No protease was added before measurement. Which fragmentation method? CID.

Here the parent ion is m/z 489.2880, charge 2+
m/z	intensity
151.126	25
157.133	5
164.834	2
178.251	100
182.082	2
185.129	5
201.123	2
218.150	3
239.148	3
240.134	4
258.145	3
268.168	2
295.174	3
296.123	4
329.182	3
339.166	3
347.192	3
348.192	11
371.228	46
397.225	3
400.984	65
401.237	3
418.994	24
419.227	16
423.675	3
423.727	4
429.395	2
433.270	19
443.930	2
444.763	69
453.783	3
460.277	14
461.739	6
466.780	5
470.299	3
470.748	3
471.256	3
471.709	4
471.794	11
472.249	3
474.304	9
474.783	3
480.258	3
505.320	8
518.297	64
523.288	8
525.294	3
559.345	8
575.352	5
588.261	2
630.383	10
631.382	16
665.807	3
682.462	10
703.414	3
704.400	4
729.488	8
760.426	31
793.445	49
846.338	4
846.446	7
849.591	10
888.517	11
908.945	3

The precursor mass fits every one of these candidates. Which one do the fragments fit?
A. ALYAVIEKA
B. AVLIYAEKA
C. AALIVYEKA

Chosen: A (ALYAVIEKA). Matching b and y ions: 15 for A, 6 for B and 6 for C.

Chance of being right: 99%
What each peak is: b8²⁺ 444.76, b5 518.30, y7 793.45, IEK internal 371.23, b7 760.43, b4 419.23, b6 631.38, y4 460.28, b8 888.52, b3 348.19, y6 630.38, y5 559.35, b2 185.13, a2 157.13, EK-H2O internal 240.13, y2 218.15, y3 347.19, EK internal 258.15, y7²⁺ 397.23, VIEK internal 470.30, y3-H2O 329.18, y2-NH3 201.12